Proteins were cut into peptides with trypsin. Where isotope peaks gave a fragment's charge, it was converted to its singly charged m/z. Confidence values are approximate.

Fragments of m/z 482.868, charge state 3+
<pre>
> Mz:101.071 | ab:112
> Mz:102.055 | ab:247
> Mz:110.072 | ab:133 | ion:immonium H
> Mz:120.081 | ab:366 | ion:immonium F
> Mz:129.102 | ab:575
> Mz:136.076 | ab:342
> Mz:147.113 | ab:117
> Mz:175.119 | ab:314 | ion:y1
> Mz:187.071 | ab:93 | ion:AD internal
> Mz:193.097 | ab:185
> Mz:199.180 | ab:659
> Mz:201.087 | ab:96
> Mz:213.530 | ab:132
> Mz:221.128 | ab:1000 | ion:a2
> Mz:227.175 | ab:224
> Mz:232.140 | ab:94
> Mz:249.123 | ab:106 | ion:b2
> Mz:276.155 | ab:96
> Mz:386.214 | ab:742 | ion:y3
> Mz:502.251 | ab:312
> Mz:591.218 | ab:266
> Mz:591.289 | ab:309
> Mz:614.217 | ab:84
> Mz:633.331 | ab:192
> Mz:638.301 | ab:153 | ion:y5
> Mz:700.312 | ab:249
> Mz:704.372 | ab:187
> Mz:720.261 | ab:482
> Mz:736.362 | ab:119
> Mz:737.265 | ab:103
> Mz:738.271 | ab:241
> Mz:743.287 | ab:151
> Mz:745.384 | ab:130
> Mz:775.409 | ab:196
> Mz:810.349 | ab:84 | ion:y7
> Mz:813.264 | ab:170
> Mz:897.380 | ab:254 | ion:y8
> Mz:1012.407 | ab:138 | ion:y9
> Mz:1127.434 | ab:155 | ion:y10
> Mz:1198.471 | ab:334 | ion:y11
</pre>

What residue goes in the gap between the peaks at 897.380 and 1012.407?
A residue mass of 115.027, that of aspartate (D), matches the observed gap of 115.027.

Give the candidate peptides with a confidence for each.
TFADDSGDHDPNR
Probability: 0.99
Alternatives: none close

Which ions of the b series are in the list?
b2.

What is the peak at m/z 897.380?
m/z 897.380: y8, the last 8 residues (SGDHDPNR), charge 1+.